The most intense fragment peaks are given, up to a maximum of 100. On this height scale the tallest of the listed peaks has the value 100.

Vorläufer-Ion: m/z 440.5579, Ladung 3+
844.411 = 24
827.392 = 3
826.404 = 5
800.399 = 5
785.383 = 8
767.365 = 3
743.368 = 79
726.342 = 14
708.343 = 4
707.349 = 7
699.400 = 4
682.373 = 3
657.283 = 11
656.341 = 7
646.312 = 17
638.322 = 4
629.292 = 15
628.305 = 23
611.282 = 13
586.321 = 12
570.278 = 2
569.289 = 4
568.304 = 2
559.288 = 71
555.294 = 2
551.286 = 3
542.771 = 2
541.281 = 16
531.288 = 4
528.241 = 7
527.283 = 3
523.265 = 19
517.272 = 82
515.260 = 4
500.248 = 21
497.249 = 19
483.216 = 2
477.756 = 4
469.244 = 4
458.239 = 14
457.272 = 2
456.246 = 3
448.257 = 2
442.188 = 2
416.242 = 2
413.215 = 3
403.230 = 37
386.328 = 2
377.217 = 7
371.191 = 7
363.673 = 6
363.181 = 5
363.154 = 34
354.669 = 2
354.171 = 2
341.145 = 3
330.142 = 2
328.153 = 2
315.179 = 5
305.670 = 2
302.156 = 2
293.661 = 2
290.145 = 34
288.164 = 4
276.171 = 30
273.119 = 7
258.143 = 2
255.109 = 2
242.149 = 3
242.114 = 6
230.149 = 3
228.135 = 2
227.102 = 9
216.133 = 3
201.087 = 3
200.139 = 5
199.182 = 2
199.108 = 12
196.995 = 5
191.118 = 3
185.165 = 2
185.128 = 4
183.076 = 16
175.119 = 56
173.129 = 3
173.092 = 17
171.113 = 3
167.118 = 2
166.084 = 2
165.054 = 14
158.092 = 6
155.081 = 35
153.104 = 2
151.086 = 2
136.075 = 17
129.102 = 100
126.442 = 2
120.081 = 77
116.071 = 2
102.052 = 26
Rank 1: EAFKTPENLDR, probability 99%
Modifications: none
Precursor error: +0.1 ppm
Matched intensity: 61%
Bond coverage: 8 of 10
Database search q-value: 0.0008
Protein match: E3 ubiquitin-protein ligase (SMACR_02955, A0A8S8ZUU7)
Position in protein: 1413-1423
Protein's organism: Sordaria macrospora
Observed mass: 1318.652 Da
Ions assigned:
175.119  y1
290.145  y2
403.230  y3
517.272  y4
646.312  y5
743.368  y6
844.411  y7
201.087  b2
158.092  y1-NH3
273.119  y2-NH3
500.248  y4-NH3
628.305  y5-H2O
629.292  y5-NH3
726.342  y6-NH3
363.181  y6-H2O^2
363.673  y6-NH3^2
826.404  y7-H2O
827.392  y7-NH3
477.756  y8-H2O^2
551.286  y9-H2O^2
183.076  b2-H2O
330.142  b3-H2O
458.239  b4-H2O
559.288  b5-H2O
656.341  b6-H2O
785.383  b7-H2O
173.092  a2
171.113  int. TP-CO
199.108  int. TP
200.139  int. NL-CO
227.102  int. PE
228.135  int. NL
230.149  int. KT
276.171  int. FK
341.145  int. PEN
377.217  int. FKT
448.257  int. AFKT
456.246  int. KTPE
120.081  immonium F

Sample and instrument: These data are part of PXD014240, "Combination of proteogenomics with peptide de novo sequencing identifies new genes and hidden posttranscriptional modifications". organism=Sordaria macrospora. Recorded for this sample: strain: R19027 (wild type); genotype: wild type; genome: PRJNA391581; material: mycelium; time: 7 days; medium: BMM liquid medium; method: trypsin digestion, pH 8. Enzyme used for proteolysis: trypsin.